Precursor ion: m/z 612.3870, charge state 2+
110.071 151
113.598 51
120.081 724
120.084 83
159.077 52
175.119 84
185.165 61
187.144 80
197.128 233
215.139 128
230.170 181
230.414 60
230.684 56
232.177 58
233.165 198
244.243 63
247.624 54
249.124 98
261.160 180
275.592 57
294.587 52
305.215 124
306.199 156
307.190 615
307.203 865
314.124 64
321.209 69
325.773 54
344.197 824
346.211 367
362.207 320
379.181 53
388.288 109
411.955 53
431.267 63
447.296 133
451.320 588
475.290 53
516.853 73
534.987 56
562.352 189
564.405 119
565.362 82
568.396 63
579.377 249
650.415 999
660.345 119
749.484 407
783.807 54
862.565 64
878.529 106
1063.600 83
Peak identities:
120.081	F immonium
187.144	a2
197.128	b2-H2O
215.139	b2
233.165	internal FL-CO
249.124	internal TF
261.160	internal FL
305.215	whole tag
344.197	b3-H2O
362.207	b3
431.267	internal FLVA
447.296	a4
451.320	y1
475.290	b4
562.352	y2-NH3
579.377	y2
650.415	y3
749.484	y4
862.565	y5
Assignment: LTFLVAQK(tmtpro)
Estimated confidence: almost certain, 99%
Alternative assignments: none
Calculated monoisotopic mass: 1222.7610 Da | Precursor error: -1.3 ppm | Share of listed intensity explained: 57% | Protein: Acetyl-CoA carboxylase 1 (Acaca, Q5SWU9) | Residues: 1326-1333 | Protein's organism: Mus musculus | Stretches of unproven order: L1-T2

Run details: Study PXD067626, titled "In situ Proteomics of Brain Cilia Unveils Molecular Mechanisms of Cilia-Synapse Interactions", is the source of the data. Sampled organism(s): Mus musculus. The sample: extract: streptavidin-enriched biotinylated proteins; fraction: fraction 4. The digestion used trypsin. Tandem mass spectra were obtained by HCD.